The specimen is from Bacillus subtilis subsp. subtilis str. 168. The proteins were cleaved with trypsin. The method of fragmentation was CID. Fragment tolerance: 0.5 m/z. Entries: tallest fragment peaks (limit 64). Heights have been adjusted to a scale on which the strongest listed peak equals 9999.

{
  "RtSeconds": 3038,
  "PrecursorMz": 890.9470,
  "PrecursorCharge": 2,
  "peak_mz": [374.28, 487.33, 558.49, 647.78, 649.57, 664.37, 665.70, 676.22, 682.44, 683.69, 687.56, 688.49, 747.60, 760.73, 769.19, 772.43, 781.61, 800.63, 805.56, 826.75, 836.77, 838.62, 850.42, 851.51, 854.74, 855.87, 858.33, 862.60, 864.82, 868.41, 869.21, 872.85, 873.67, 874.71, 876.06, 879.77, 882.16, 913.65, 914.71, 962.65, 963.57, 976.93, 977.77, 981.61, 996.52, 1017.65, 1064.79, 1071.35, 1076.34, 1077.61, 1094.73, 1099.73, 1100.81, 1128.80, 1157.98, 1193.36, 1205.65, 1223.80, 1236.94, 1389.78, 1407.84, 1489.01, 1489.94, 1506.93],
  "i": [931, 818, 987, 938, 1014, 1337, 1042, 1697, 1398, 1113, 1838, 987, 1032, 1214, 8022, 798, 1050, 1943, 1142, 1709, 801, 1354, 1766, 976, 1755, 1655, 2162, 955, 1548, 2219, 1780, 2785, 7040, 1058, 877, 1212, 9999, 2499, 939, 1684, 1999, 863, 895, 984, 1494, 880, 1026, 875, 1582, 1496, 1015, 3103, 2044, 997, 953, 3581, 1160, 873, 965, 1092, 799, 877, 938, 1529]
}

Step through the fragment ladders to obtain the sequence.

The precursor sits at m/z 890.9470 with charge 2+, so the neutral mass is 1779.879 Da.

Reading from the C-terminal end, the y series starts at water plus a proton (19.018):
y ion 374.28: +355.26 = an unassigned stretch
y ion 487.33: +113.05 = L/I
y ion 558.49: +71.16 = A
y ion 687.56: +129.07 = E
y ion 800.63: +113.07 = L/I
y ion 913.65: +113.02 = L/I
y ion 1099.73: +186.08 = W
y ion 1236.94: +137.21 = H
MH+ minus the last y ion: 543.95 = an unassigned stretch

b ladder (N-terminus first), start = proton (1.007):
b ion 682.44: +681.43 = an unassigned stretch
b ion 868.41: +185.97 = W
b ion 981.61: +113.20 = L/I
b ion 1094.73: +113.12 = L/I
b ion 1407.84: +313.11 = an unassigned stretch
b ion 1506.93: +99.09 = V
What remains between the final b ion and the whole peptide (MH+, less water)? 255.95 = tentatively K/Q + K/Q

Result: [543.95 Da]HWLLEALV[255.95 Da], incomplete where a mass is shown. Leu and Ile weigh the same, so both are written L.

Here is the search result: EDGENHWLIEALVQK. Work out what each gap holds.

EDGEN accounts for the 543.95 gap (calc. 544.177).
QK accounts for the 255.95 gap (calc. 256.154).
Total: 1779.879 Da calculated, 1779.879 Da from the precursor.

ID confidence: 0.99
Fragment assignments: [(374.28, "y3+"), (487.33, "y4+"), (558.49, "y5+"), (687.56, "y6+"), (800.63, "y7+"), (913.65, "y8+"), (1099.73, "y9+"), (1236.94, "y10+"), (676.22, "y11++"), (769.19, "y13++"), (826.75, "y14++"), (682.44, "b6+"), (868.41, "b7+"), (981.61, "b8+"), (1094.73, "b9+"), (1407.84, "b12+"), (1506.93, "b13+"), (664.37, "b6-H2O+"), (850.42, "b7-H2O+"), (963.57, "b8-H2O+"), (1077.61, "b9-NH3+"), (1205.65, "b10-H2O+"), (1389.78, "b12-H2O+"), (882.16, "precursor-H2O++"), (688.49, "y6+ isotope"), (851.51, "b7-H2O+ isotope"), (914.71, "y8+ isotope"), (1100.81, "y9+ isotope")]